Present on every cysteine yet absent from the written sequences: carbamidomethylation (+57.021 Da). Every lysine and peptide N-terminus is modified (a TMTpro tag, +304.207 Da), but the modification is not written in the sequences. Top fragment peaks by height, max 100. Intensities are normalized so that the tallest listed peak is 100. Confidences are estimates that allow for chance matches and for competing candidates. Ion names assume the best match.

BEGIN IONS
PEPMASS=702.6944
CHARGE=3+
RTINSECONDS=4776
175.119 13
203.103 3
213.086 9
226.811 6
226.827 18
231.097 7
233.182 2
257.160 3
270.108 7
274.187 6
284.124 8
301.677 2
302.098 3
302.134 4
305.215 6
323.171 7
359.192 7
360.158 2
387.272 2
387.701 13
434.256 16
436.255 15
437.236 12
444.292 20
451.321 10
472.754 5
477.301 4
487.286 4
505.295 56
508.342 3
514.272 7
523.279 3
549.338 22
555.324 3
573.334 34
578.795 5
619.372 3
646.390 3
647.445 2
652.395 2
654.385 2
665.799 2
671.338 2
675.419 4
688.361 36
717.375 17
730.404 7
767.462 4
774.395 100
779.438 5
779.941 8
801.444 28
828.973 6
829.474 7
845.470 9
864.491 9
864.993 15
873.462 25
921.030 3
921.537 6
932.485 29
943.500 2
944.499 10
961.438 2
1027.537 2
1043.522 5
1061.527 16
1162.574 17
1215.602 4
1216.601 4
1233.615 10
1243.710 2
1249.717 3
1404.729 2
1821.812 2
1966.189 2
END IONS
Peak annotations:
175.119: y1
274.187: y2
387.272: y3
444.292: y4
573.334: y5
688.361: y6
801.444: y7
932.485: y8
1061.527: y9
1162.574: y10
1233.615: y11
434.256: b1
505.295: b2
717.375: b4
774.395: b5
873.462: b6
944.499: b7
257.160: y2-NH3
555.324: y5-H2O
671.338: y6-NH3
1043.522: y9-H2O
1215.602: y11-H2O
487.286: b2-H2O
1027.537: b8-H2O
477.301: a2
845.470: a6
203.103: int(TE-CO)
213.086: int(PD)
231.097: int(TE)
270.108: int(PDG)
284.124: int(APD)
302.098: int(DEG)
302.134: int(ATE)
360.158: int(MLD)
305.215: whole tag
1216.601: y11-H2O isotope
Interpretation: EAPDGVATEMLDEGLVR
Conf.: 99%
Close rivals: -
Theoretical neutral mass: 2105.0635 Da | Cleavages seen: 15 of 16 | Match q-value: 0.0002

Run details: Proteins were cut into peptides with trypsin. MS instrument: Orbitrap Fusion Lumos.